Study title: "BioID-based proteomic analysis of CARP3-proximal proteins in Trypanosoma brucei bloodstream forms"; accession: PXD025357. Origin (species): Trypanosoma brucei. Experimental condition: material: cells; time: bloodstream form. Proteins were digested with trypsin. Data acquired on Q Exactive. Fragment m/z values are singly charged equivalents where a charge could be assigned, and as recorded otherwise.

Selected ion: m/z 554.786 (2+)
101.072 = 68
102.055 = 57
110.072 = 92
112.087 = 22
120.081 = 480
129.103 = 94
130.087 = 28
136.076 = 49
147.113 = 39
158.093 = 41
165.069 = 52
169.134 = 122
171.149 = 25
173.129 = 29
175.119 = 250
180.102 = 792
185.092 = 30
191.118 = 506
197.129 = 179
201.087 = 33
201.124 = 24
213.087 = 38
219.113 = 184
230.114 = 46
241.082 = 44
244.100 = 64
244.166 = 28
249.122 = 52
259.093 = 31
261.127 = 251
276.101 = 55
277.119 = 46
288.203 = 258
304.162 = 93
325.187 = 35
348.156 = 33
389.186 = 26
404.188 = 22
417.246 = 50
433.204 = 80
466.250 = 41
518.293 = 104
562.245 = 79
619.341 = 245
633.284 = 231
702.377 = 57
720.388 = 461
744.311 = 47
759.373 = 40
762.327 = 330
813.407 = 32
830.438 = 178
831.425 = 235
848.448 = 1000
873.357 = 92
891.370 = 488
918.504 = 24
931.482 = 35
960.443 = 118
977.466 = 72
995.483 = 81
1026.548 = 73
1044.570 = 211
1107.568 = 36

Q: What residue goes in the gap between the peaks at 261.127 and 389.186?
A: Spacing 128.059 -> glutamine (Q), residue mass 128.059.

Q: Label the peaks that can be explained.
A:
101.072	immonium Q
102.055	immonium E
112.087	immonium R-NH3
158.093	y1-NH3
175.119	y1
197.129	b2-CH4SO
261.127	b2
288.203	y2
325.187	b3-CH4SO
389.186	b3
417.246	y3
518.293	y4
619.341	y5
702.377	y6-H2O
720.388	y6
830.438	y7-H2O
831.425	y7-NH3
848.448	y7
931.482	y8-CH4SO
977.466	y8-H2O
995.483	y8

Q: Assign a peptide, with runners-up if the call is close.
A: LM[+15.9949]QTTTELR
Estimated confidence: 0.99

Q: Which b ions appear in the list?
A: b2 and b3.